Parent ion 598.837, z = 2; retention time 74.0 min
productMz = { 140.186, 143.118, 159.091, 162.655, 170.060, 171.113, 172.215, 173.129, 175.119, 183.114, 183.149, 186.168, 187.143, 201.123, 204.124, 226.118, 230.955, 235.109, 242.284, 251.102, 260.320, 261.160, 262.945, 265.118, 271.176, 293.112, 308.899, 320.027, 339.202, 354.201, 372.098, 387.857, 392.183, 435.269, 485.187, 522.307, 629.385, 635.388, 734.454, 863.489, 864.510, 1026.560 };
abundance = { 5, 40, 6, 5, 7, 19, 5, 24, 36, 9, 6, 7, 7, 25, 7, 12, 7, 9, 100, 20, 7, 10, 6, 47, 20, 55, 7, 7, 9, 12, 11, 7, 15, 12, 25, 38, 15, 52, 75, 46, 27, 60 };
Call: AVYEVLSFLR (prob. 99%)
Molecular formula: C57H89N13O15
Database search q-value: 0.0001
Protein match: Uncharacterized protein (MMYC01_204042, A0A175W5V8)
Protein positions: 132-141
Residues whose order the peaks leave open: A1-V2, F8-L9
Matched peaks:
143.118  a2
171.113  b2
173.129  internal-LS-CO
175.119  y1
183.114  internal-LS-H2O
201.123  internal-LS
235.109  internal-SF
261.160  internal-FL
265.118  internal-YE-CO
271.176  y2-NH3
293.112  internal-YE
392.183  internal-VYE
435.269  y3
522.307  y4
635.388  y5
734.454  y6
863.489  y7
1026.560  y8

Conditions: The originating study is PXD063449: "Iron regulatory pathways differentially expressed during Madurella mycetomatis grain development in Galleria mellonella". The biological source of the sample is Madurella mycetomatis. Recorded for this sample: strain: MM55; material: mycelia; treatment: iron limitation; time: 7 days; medium: iron-deplete yeast nitrogen base with glucose and glutamine, pH 6.5; extract: SDS lysate, FASP tryptic digest. The proteins had been digested by trypsin. The fragmentation method was HCD, and the measurements were made on Q Exactive.